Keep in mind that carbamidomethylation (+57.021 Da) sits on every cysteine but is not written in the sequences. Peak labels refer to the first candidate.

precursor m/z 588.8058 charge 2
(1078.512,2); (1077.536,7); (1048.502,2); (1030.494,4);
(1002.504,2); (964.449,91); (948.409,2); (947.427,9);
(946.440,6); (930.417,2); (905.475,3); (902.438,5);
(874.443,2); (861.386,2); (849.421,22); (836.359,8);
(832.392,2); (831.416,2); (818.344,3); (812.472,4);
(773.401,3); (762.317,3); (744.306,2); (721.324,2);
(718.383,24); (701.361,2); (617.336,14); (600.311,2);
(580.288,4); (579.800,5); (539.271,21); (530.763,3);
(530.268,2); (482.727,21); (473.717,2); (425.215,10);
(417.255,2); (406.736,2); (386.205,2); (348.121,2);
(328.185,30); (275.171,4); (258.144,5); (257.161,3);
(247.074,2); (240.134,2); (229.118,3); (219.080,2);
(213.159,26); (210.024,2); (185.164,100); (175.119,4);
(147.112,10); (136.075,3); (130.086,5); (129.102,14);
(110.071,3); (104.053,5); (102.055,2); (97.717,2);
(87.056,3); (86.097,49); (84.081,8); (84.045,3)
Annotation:
y1 +K	147.11
y2 +Q	275.17
y5 +GRE	617.34
y6 +T	718.38
y7 +M	849.42
y7(2+)	425.22
y8 +D	964.45
y8(2+)	482.73
y9 +I	1077.54
y9(2+)	539.27
b2 +VI	213.16
b3 +D	328.19
b7	773.40
b8 +E	902.44
b9 +Q	1030.49
y1-H2O	129.10
y1-NH3	130.09
y2-H2O	257.16
y2-NH3	258.14
y3-H2O	386.21
y5-NH3	600.31
y6-NH3	701.36
y7-H2O	831.42
y7-NH3	832.39
y8-H2O	946.44
y8-NH3	947.43
y9-H2O(2+)	530.27
a2	185.16
a8	874.44
a9	1002.50
precursor-H2O(2+)	579.80
precursor-NH3(2+)	580.29
internal-DM-CO	219.08
internal-ID	229.12
internal-DM	247.07
internal-DMT	348.12
immonium E-H2O	84.05
immonium K-NH3	84.08
immonium L/I	86.10
immonium E	102.06
immonium M	104.05
Hits:
- VIDMTGREQK [99%]
Mods: none; Explained intensity: 90%; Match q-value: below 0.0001; Neutral mass: 1175.597 Da; Order taken from the database: G6-R7

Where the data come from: The study's record names Homo sapiens and Mus musculus. The protease here was trypsin. The instrument was Q Exactive.